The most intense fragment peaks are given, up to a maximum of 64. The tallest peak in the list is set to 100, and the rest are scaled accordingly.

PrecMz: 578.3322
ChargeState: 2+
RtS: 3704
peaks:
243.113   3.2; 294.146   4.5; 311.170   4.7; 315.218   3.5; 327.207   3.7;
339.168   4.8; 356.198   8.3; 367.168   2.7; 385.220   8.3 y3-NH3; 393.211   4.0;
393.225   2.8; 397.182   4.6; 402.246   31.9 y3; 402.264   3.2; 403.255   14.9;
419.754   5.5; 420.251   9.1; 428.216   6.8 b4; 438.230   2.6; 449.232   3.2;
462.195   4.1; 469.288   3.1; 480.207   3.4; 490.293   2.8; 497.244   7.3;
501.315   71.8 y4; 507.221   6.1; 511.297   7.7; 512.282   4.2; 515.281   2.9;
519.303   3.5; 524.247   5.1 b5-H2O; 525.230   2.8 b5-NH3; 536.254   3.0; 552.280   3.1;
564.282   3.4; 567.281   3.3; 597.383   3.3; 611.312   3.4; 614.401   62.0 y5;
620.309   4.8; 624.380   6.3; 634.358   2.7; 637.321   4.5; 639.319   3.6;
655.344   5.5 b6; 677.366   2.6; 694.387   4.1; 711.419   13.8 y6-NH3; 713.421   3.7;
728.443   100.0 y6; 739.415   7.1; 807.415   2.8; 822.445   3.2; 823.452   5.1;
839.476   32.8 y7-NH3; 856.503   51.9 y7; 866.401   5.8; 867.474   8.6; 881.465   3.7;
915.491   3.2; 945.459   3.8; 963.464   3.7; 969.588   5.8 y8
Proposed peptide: EGLQNLVNLR, 0.99
PTMs: none; Chemical formula: C49H86N16O16; Share of listed intensity explained: 63%; Cleavages seen: 6 of 9; Source protein: Protein phosphatase 1 regulatory subunit 7 (PPP1R7, Q15435); Taxon: Homo sapiens; Precursor neutral mass: 1154.650 Da; Peptide ends: one end was not made by the enzyme; Residues the ladder does not order: E1-G2, N8-R10

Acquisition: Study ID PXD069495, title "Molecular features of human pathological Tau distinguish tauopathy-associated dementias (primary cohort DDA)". The sample analysed here came from Homo sapiens. Recorded for this sample: material: cerebral cortex; clinical group: chronic traumatic encephalopathy; extract: sarkosyl-insoluble fraction. Digestion was done with trypsin. The instrument used was timsTOF Pro.